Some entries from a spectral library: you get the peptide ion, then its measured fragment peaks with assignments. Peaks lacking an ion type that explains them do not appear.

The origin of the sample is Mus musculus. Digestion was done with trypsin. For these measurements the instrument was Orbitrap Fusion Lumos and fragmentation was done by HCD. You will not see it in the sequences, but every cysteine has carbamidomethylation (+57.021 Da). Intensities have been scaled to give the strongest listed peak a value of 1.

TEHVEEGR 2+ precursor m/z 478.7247
158.093  0.04 (y1-NH3)
175.119  0.14 (y1)
203.102  0.13 (a2)
231.097  0.06 (b2)
232.139  0.15 (y2)
361.182  0.09 (y3)
363.680  1.00 (y6++)
368.156  0.27 (b3)
419.195  0.05 (y7-H2O++)
428.202  0.06 (y7++)
467.227  0.04 (b4)
469.724  0.08 (p-H2O++)
472.217  0.04 (y4-H2O)
490.225  0.40 (y4)
589.293  0.53 (y5)
726.351  0.29 (y6)
ID confidence: 99%

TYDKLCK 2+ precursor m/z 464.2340
129.102  0.34 (y1-H2O)
130.087  0.12 (y1-NH3)
133.043  0.06 (immonium C(cam))
136.076  0.15 (immonium Y)
147.113  0.20 (y1)
237.123  1.00 (a2)
244.130  0.04 (internal-DK)
265.118  0.10 (b2)
274.122  0.04 (internal-LC)
289.131  0.03 (y2-H2O)
307.143  0.25 (y2)
332.177  0.04 (y5++)
357.214  0.03 (internal-DKL)
380.145  0.04 (b3)
413.710  0.19 (y6++)
420.227  0.14 (y3)
455.226  0.11 (p-H2O++)
455.720  0.04 (p-NH3++)
520.278  0.03 (internal-YDKL)
548.322  0.15 (y4)
603.311  0.03 (b5-H2O)
645.337  0.07 (y5-H2O)
663.349  0.69 (y5)
826.411  0.18 (y6)
ID confidence: 99%